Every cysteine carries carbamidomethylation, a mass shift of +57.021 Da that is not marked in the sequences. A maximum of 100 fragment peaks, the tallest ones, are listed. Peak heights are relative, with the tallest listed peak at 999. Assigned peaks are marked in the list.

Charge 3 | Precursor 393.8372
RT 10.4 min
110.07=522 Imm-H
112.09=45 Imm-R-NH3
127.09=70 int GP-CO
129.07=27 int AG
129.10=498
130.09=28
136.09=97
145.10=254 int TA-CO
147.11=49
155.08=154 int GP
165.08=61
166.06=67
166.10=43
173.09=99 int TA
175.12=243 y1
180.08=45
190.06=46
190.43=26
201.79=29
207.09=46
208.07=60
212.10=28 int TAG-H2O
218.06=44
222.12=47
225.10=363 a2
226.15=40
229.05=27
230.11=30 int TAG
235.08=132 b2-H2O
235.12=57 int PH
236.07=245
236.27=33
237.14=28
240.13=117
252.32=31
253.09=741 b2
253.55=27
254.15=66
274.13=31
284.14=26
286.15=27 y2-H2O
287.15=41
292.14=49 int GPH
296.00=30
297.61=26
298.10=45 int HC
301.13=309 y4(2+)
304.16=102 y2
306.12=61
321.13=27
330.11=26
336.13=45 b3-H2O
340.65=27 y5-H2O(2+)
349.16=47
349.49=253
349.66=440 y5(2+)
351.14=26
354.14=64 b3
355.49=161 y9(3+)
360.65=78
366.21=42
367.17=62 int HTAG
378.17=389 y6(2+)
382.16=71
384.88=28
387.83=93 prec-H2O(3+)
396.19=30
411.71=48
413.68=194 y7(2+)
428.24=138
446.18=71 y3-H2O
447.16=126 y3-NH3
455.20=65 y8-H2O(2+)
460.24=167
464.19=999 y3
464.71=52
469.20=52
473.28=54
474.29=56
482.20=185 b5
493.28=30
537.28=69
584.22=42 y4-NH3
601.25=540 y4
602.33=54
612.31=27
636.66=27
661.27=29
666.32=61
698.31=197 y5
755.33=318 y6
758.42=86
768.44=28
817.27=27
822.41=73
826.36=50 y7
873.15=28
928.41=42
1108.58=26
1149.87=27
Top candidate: DHTAGPHCER - 99%
PTMs: only the fixed ones | Precursor error: +0.9 ppm | Intensity explained: 66% | Bond coverage: 9 of 9 | Protein's organism: Homo sapiens | Stretches of unproven order: none

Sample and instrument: The sample was obtained from Homo sapiens. Recorded for this sample: clinical group: histologically normal; time: adult; material: ovary; extract: SDS-PAGE gel protein fractionation; method: gel fractionation, LTQ Orbitrap Elite; fraction: 08. The protein sample was treated with trypsin for digestion. For these spectra the fragmentation method was HCD.